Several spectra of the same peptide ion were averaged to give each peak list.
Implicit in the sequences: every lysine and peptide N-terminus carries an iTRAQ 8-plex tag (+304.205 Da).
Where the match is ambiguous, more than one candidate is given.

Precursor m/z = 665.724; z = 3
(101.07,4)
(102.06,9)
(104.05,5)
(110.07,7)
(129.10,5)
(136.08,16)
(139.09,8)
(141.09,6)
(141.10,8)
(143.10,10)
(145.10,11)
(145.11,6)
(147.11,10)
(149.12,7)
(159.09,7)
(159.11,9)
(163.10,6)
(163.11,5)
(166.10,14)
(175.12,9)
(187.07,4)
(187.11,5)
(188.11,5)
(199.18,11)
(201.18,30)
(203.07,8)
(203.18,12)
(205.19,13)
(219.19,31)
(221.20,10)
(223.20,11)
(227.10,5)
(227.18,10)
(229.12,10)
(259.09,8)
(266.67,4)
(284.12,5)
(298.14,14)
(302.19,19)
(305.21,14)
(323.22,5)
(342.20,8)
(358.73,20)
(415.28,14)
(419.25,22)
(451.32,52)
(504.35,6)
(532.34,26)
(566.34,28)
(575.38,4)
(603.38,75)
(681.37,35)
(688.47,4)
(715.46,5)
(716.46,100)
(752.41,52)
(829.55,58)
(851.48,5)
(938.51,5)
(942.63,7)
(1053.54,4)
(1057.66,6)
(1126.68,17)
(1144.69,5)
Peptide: NLALLLDSVAN(deam)DK (confidence 0.99)
Modifications: deamidation on N11; Bond coverage: 12 of 12
Ion assignments:
451.32 → y1
566.34 → y2
681.37 → y3
752.41 → y4
851.48 → y5
938.51 → y6
1053.54 → y7
419.25 → b1
532.34 → b2
603.38 → b3
716.46 → b4
829.55 → b5
942.63 → b6
1057.66 → b7
1144.69 → b8
1126.68 → b8-H2O
504.35 → a2
575.38 → a3
688.47 → a4
159.11 → int(SV-CO)
187.07 → int(AN(deam))
187.11 → int(SV)
199.18 → int(LL-CO)
203.07 → int(DS)
227.18 → int(LL)
229.12 → int(LD)
342.20 → int(LLD)
305.21 → tag ion

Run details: The sample under study is from Escherichia coli. Fragmented by HCD.